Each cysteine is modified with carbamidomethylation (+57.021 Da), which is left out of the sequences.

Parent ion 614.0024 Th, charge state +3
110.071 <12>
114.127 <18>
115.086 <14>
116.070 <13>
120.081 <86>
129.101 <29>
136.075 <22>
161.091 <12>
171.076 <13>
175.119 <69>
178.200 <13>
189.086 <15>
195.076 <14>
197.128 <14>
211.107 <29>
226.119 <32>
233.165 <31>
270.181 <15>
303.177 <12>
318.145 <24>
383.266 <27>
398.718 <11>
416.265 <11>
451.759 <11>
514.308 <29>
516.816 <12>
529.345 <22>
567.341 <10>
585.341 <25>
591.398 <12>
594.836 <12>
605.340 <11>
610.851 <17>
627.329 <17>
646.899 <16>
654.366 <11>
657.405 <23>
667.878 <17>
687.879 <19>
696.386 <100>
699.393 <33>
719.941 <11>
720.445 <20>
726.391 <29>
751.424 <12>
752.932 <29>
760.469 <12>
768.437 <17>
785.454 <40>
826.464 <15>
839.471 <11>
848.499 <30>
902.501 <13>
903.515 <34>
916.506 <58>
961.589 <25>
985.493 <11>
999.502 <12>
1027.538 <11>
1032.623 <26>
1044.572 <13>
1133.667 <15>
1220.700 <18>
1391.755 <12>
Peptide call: [+28.0313]-QLIMANPQMQQLIQR
Chance of being right: 90%
Could also be: none
Molecular formula: C79H138N24O22S2 | Calculated mass: 1838.9859 Da | Precursor mass error: -0.3 ppm | Intensity explained: 32% | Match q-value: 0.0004 | Precursor neutral mass: 1838.985 Da | Stretches of unproven order: Q1-L2
Ions assigned: 175.119 -> y1 | 916.506 -> y7 | 785.454 -> y6 | 699.393 -> b6 | 129.101 -> a1 | 514.308 -> b4 | 383.266 -> b3 | 585.341 -> b5 | 657.405 -> y5 | 529.345 -> y4 | 768.437 -> y6-NH3 | 270.181 -> b2 | 1044.572 -> y8 | 303.177 -> y2 | 1027.538 -> y8-NH3 | 416.265 -> y3 | 567.341 -> b5-H2O

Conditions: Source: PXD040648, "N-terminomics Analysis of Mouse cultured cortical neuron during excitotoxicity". Sample origin: Mus musculus. The study asks which neuronal proteins are proteolytically processed during glutamate-induced excitotoxicity, using N-terminomics (TAILS) on cultured mouse cortical neurons. Untreated neurons and neurons treated with 100 µM glutamate, with or without 20 µM calpeptin, for 30 or 240 min were differentially dimethyl-labelled and combined 1:1, in three biological replicates. These runs appear to be fractions of a calpeptin plus glutamate, 240 min, replicate 3 mix. RIPA lysates, acetone precipitation, reduction/alkylation, light/heavy formaldehyde dimethylation, 1:1 mixing, trypsin digestion, polyglycerol-aldehyde negative selection of N-terminal peptides (TAILS), SDB-RPS desalting, fractionation, LC-MS/MS on LTQ-Orbitrap. Recorded for this sample: strain: C57BL/6; material: primary cortical neurons (embryonic, 7 days in vitro); medium: neurobasal medium with B27; extract: N-terminal peptide enrichment (TAILS); fraction: fraction 2. Proteins were subjected to digestion with trypsin. Acquired on LTQ Orbitrap with HCD.